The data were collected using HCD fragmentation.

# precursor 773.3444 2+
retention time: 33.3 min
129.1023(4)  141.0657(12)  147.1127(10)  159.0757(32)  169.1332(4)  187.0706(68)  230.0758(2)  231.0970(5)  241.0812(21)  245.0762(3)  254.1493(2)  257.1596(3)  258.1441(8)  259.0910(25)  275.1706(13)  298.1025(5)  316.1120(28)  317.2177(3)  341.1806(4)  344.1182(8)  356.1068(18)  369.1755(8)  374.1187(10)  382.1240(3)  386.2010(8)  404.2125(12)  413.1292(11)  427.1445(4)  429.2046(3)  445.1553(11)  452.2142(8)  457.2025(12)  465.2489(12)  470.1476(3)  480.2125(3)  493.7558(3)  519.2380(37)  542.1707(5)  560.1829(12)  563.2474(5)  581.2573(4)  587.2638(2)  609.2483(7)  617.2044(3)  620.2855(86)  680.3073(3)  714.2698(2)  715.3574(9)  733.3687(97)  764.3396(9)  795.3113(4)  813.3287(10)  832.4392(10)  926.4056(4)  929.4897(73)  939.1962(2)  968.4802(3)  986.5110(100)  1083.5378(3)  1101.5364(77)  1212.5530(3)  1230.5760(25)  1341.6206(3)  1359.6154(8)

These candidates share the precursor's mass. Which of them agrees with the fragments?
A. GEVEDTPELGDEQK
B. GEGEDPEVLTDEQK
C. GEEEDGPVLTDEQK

C.

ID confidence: very high, 99%
Peak assignments: 147.1127 (y1); 275.1706 (y2); 404.2125 (y3); 519.2380 (y4); 620.2855 (y5); 733.3687 (y6); 832.4392 (y7); 929.4897 (y8); 465.2489 (y8^2+); 986.5110 (y9); 493.7558 (y9^2+); 1101.5364 (y10); 1230.5760 (y11); 1359.6154 (y12); 680.3073 (y12^2+); 187.0706 (b2); 316.1120 (b3); 445.1553 (b4); 560.1829 (b5); 617.2044 (b6); 813.3287 (b8); 926.4056 (b9); 129.1023 (y1-18); 257.1596 (y2-18); 258.1441 (y2-17); 386.2010 (y3-18); 715.3574 (y6-18); 1083.5378 (y10-18); 1341.6206 (y12-18); 298.1025 (b3-18); 427.1445 (b4-18); 542.1707 (b5-18); 795.3113 (b8-18); 159.0757 (a2); 764.3396 (p-18^2+); 231.0970 (int. EE-28); 241.0812 (int. EE-18); 245.0762 (int. ED); 254.1493 (int. GPV); 259.0910 (int. EE); 356.1068 (int. EED-18); 369.1755 (int. DGPV); 374.1187 (int. EED)